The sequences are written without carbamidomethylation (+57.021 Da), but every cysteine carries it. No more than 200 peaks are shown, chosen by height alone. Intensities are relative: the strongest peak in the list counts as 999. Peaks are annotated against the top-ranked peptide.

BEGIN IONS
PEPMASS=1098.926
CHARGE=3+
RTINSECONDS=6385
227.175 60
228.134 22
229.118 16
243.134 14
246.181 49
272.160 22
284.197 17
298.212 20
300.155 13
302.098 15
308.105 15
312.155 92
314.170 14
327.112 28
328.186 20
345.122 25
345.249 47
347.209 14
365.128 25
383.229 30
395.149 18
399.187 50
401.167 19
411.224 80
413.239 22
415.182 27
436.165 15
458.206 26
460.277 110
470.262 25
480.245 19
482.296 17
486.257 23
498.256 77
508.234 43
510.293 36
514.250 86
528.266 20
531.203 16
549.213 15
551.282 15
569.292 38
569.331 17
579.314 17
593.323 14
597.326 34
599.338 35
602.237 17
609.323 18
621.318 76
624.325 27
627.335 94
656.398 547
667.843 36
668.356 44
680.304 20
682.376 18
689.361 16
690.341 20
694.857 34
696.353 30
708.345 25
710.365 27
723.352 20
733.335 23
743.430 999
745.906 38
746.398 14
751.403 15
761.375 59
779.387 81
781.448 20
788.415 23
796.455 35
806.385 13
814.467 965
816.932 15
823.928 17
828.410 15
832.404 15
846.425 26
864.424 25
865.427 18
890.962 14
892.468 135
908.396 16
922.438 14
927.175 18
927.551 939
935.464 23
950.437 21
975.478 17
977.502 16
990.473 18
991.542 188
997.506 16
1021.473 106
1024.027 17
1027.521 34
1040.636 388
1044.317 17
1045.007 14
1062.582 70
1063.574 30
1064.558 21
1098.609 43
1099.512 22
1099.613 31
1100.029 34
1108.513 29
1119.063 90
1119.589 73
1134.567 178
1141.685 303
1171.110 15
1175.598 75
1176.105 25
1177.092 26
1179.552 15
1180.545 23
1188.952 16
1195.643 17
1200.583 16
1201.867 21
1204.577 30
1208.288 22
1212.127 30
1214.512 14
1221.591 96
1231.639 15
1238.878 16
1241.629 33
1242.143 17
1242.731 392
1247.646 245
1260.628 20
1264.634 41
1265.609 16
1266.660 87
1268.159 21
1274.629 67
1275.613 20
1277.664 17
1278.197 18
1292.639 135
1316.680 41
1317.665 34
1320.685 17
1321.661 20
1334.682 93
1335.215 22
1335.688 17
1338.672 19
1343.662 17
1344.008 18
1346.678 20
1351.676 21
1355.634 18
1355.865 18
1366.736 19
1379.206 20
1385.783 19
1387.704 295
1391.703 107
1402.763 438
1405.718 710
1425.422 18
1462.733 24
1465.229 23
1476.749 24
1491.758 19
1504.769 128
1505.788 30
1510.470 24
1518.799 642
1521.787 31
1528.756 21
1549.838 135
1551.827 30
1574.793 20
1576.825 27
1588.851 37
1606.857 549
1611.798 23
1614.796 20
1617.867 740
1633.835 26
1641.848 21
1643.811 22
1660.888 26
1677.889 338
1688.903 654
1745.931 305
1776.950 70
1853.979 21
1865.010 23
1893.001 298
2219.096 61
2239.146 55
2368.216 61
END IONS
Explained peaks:
b2	227.175
internal VAG	228.134
y2	246.181
internal LSA	272.160
internal ALV	284.197
b3	298.212
internal LAD	300.155
internal ADD	302.098
internal FC	308.105
internal DVP	312.155
internal VDV	314.170
y3	345.249
internal GFC	365.128
internal PCH	395.149
internal SPVD	399.187
internal ADDV	401.167
internal PVDV	411.224
b4	413.239
internal LADD	415.182
internal AGFC	436.165
y4	460.277
internal PCHL	508.234
internal PVDVV	510.293
b5	528.266
a6	599.338
b6-H2O	609.323
internal PCHLL	621.318
b11^2+	624.325
b6	627.335
y6	656.398
b12^2+	667.843
internal PCHLLS	708.345
y7	743.430
y8-H2O	796.455
y8	814.467
y9	927.551
b9	1021.473
y10	1040.636
b21-H2O^2+	1119.063
b10	1134.567
y11	1141.685
b22-H2O^2+	1175.598
b22-H2O^2+ M+1	1176.105
y12	1242.731
b11	1247.646
y24-NH3^2+	1277.664
b12	1334.682
b12 M+1	1335.688
b13-H2O	1387.704
y13	1402.763
b13	1405.718
b14	1518.799
y14	1549.838
y15-H2O	1588.851
y15	1606.857
b15	1617.867
y16	1677.889
b16	1688.903
b17	1745.931
y17	1776.950
a18	1865.010
b18	1893.001
b22	2368.216
Proposed sequence: ILADDVPCHLLSALVAGFCTTLLASPVDVVK (near certain)
Modified residues: only the fixed ones
Chemical formula: C148H244N36O44S2
Calculated mass: 3293.7404 Da
Bond coverage: 25 of 30
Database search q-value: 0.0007
Observed mass: 3293.756 Da
Order taken from the database: P7-H9, P26-V27, V30-K31

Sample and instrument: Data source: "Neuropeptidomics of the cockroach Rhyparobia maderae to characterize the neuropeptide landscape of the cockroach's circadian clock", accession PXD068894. Neuropeptidomics of the Madeira cockroach nervous system to catalogue neuropeptides present in the circadian clock (accessory medulla). Pooled extracts of brain/retrocerebral complex and accessory medulla tissue were analysed by nanoLC-Orbitrap MS and matched against transcriptome-predicted precursors. The sample: organism: Rhyparobia maderae; material: brain and retrocerebral complex; health: healthy adult male; extract: 50% methanol, 1% formic acid. Digest: trypsin. Instrument used: Q Exactive Plus.